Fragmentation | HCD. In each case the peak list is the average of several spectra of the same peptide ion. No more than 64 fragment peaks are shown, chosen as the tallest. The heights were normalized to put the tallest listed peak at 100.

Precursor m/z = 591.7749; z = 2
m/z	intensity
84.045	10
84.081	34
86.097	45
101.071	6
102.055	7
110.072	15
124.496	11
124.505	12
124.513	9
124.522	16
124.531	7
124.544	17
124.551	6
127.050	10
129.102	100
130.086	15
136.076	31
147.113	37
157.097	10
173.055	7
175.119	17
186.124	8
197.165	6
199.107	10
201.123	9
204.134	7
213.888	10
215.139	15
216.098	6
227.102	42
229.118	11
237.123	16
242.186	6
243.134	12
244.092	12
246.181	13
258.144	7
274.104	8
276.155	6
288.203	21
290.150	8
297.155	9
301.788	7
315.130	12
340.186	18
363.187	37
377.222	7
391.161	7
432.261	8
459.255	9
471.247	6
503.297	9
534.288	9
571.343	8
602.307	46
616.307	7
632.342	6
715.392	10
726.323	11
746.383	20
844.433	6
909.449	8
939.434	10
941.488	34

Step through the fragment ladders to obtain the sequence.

Precursor m/z 591.7749 at 2+ works out to 1181.535 Da neutral mass.

y series, C-terminal end first, starting from the mass of water plus a proton (19.018):
y1 147.113: +128.095 = K
y2 246.181: +99.068 = V
y3 432.261: +186.080 = W
y4 503.297: +71.036 = A
y5 632.342: +129.045 = E
y6 746.383: +114.041 = N
y7 909.449: +163.066 = Y
Last y ion to MH+: 273.09 = possibly S + W

b series | from N-terminus | start H+ (1.007):
b2 173.055: +172.048 = possibly D + G
b3 274.104: +101.049 = T

These steps get as far as <172.048>TYNEAWVK, leaving the gaps open.

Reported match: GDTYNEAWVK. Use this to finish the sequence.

Gap 172.048 -> GD (172.048)
Whole peptide: calculated 1181.535 Da, measured 1181.535.

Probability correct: 0.99
Matched peaks:
- immonium E-H2O, 84.045
- immonium K-NH3, 84.081
- immonium E, 102.055
- y1-H2O, 129.102
- y1-NH3, 130.086
- immonium Y, 136.076
- y1, 147.113
- b2, 173.055
- y2, 246.181
- b3, 274.104
- y3, 432.261
- y4, 503.297
- y5, 632.342
- y6, 746.383
- y7, 909.449